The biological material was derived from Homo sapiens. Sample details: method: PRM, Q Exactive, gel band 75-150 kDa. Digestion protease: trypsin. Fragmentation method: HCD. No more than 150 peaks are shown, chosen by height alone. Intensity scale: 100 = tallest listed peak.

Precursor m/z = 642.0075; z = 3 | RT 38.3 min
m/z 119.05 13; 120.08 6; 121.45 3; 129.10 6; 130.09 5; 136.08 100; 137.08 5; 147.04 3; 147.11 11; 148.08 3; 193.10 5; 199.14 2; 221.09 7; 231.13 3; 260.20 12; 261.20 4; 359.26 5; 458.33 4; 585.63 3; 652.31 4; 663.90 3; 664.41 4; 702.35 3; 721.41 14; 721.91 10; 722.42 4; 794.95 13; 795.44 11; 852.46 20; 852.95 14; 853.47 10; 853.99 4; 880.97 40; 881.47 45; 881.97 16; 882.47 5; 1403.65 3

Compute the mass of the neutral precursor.
1923.001 Da, i.e. (m/z − 1.00728) × 3.

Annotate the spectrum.
120.08 → F immonium
129.10 → y1-H2O
130.09 → y1-NH3
136.08 → Y immonium
137.08 → Y immonium isotope
147.11 → y1
193.10 → a2
199.14 → internal-VV
221.09 → b2
260.20 → y2
261.20 → y2 isotope
359.26 → y3
458.33 → y4
663.90 → y11²⁺
721.41 → y12²⁺
721.91 → y12²⁺ isotope
722.42 → y12²⁺ 2nd isotope
794.95 → y13²⁺
852.46 → y14²⁺
880.97 → y15²⁺
881.47 → y15²⁺ isotope
881.97 → y15²⁺ 2nd isotope
882.47 → y15²⁺ 3rd isotope

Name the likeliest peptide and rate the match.
YGN(deam)FDILRDELEVVLK
Confidence: confident, 99%

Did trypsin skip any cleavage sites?
Yes, 1; the enzyme did not cut after R8.